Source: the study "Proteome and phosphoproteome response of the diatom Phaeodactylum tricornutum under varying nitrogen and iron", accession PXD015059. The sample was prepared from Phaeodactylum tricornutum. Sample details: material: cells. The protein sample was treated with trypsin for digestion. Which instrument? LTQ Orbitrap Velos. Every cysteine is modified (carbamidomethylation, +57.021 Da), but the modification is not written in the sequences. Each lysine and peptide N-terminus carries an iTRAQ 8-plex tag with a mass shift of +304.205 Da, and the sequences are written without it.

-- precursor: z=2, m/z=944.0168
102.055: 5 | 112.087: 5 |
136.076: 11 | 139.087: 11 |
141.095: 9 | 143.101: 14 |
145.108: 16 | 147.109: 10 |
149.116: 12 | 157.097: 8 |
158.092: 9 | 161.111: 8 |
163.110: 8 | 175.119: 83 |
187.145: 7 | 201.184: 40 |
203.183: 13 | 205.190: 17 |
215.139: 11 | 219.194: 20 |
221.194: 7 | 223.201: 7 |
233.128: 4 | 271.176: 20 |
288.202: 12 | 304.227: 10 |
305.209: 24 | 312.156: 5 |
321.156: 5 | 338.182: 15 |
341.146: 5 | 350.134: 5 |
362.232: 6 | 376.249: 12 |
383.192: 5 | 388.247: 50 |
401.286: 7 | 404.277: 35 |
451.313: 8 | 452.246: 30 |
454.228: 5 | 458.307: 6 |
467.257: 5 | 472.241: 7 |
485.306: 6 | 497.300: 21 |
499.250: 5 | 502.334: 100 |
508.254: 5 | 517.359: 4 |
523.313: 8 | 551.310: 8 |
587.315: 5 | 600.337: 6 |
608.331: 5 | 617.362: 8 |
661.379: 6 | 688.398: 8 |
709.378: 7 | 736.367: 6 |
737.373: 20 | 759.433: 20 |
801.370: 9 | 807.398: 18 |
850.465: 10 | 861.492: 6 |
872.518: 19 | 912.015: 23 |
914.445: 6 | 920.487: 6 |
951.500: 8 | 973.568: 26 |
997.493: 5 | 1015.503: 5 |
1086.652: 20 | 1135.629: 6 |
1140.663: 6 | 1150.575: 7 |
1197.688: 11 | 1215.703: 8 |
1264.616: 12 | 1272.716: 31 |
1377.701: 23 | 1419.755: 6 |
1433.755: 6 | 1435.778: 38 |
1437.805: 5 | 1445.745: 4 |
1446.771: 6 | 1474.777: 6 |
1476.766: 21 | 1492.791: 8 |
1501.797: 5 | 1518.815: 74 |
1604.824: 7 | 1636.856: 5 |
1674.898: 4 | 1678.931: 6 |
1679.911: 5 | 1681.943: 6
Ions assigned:
- 175.119: y1 +R
- 288.202: y2 +I
- 401.286: y3 +I
- 502.334: y4 +T
- 617.362: y5 +D
- 688.398: y6 +A
- 759.433: y7 +A
- 872.518: y8 +L
- 973.568: y9 +T
- 1086.652: y10 +I
- 1215.703: y11 +E
- 1272.716: y12 +G
- 1435.778: y13 +Y
- 452.246: b1 +M[Oxidation]
- 801.370: b4 +YGE
- 1015.503: b6 +IT
- 158.092: y1-NH3
- 271.176: y2-NH3
- 485.306: y4-NH3
- 600.337: y5-NH3
- 1197.688: y11-H2O
- 709.378: y13-H2O++
- 551.310: b2-CH4SO
- 608.331: b3-CH4SO
- 737.373: b4-CH4SO
- 850.465: b5-CH4SO
- 997.493: b6-H2O
- 1135.629: b8-CH4SO
- 587.315: a2
- 912.015: prec-CH4SO++
- 350.134: int. YGE
- 102.055: Imm-E
- 112.087: Imm-R-NH3
- 136.076: Imm-Y
Rank 1: M[Oxidation]YGEITLAADTIIR
Probability: 0.99
Elemental formula: C76[13C]7H139N20[15N]O26S
Monoisotopic mass: 1886.0126 Da
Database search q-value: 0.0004
Taxon: Phaeodactylum tricornutum
Neutral mass: 1886.019 Da